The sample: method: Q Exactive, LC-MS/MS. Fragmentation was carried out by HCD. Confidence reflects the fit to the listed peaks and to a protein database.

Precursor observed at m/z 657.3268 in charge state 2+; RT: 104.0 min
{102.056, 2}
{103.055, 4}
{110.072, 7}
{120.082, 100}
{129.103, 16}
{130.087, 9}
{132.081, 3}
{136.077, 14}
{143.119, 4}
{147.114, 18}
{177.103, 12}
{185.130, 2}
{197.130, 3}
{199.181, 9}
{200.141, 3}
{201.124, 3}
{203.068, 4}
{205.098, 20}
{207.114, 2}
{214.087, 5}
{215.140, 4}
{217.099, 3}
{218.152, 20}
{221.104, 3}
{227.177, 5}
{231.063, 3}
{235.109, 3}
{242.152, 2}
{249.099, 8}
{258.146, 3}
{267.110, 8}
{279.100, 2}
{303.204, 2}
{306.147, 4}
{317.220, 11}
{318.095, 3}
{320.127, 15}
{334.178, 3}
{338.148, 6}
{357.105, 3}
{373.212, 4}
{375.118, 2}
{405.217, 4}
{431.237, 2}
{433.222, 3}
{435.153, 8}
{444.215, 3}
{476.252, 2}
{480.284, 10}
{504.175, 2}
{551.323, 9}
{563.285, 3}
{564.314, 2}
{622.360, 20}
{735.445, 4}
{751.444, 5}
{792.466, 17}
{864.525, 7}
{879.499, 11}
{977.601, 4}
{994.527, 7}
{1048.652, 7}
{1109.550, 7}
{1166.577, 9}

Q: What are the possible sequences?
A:
- FGDDSGLAAYVAK [99%]

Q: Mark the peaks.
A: {"imm. F": 120.082, "y6": 622.360, "b2": 205.098, "y2": 218.152, "y1": 147.114, "y8": 792.466, "y1-H2O": 129.103, "b3": 320.127, "imm. Y": 136.077, "a2": 177.103, "y3": 317.220, "y9": 879.499, "y4": 480.284, "y12": 1166.577, "y5": 551.323, "y1-NH3": 130.087, "b4": 435.153, "y10": 994.527, "y11": 1109.550, "internal AAYV": 405.217, "y7": 735.445, "internal AAY": 306.147, "internal DS": 203.068, "internal DD": 231.063, "internal SGL": 258.146, "internal DDS": 318.095, "y2-NH3": 201.124, "internal AY": 235.109, "internal AYV": 334.178, "y2-H2O": 200.141, "internal AY-CO": 207.114, "b5-H2O": 504.175, "internal LA": 185.130, "internal GDDS": 375.118, "internal GLA": 242.152}

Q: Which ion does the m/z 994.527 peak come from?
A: The ion at m/z 994.527 is y10, corresponding to the last 10 residues (DSGLAAYVAK), charge 1+.

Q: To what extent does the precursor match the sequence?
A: theoretical_mz=657.3222; error=+6.9 ppm.